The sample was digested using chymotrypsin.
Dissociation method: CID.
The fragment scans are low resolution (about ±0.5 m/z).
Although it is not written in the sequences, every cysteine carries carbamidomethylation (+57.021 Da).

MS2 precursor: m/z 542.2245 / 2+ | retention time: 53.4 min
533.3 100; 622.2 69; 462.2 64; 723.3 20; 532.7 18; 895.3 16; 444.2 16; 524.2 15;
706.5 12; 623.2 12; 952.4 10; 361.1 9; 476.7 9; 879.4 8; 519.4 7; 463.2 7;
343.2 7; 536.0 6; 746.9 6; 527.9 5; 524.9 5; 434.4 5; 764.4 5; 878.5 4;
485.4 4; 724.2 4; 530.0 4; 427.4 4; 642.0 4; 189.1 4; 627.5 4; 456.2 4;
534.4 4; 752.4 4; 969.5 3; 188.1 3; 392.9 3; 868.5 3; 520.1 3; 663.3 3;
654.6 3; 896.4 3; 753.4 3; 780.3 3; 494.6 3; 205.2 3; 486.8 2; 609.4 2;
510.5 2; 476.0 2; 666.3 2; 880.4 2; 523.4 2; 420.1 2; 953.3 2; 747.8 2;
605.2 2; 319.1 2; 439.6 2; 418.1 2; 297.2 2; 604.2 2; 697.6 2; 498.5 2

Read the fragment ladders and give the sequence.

With a charge of 2+, the precursor at m/z 542.2245 amounts to 1082.434 Da as a neutral molecule.

Take water plus a proton (19.018) as the start and read the y series from the C-terminus:
y2 189.1: +170.1 = perhaps A + V, or G + L/I (order unknown)
y4 361.1: +172.0 = perhaps A + T, or D + G (order unknown)
y5 462.2: +101.1 = T
y6 609.4: +147.2 = F
y7 666.3: +56.9 = G
From the final y ion to the whole peptide (MH+): 417.1 = an unresolved gap

For the b series, read from the N-terminus and start from a proton (1.007):
b? 418.1: +417.1 = an unresolved gap
b? 622.2: +204.1 = perhaps F + G, or G + M(+15.99) (order unknown)
b? 723.3: +101.1 = T
b? 780.3: +57.0 = G
b? 895.3: +115.0 = D
b? 952.4: +57.1 = G
Subtracting water and the last b ion from MH+: 113.0 = L/I

So far the sequence reads [417.1 Da]GFTGDGL, with masses in place of the unread parts. Leu and Ile weigh the same, so both are written L.

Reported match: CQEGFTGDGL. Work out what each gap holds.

417.1: C(cam)QE, 417.132 by calculation
The whole peptide comes to 1082.434 Da, against 1082.434 measured.

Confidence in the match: firm
Peaks accounted for: y2 at 189.1; y4-18 at 343.2; y4 at 361.1; b3 at 418.1; y5-18 at 444.2; y5 at 462.2; y5 iso1 at 463.2; parent-18(2+) at 533.3; b5-18 at 604.2; b5-17 at 605.2; y6 at 609.4; b5 at 622.2; b5 iso1 at 623.2; y7 at 666.3; b6 at 723.3; b6 iso1 at 724.2; b7 at 780.3; b8 at 895.3; b8 iso1 at 896.4; b9 at 952.4; b9 iso1 at 953.3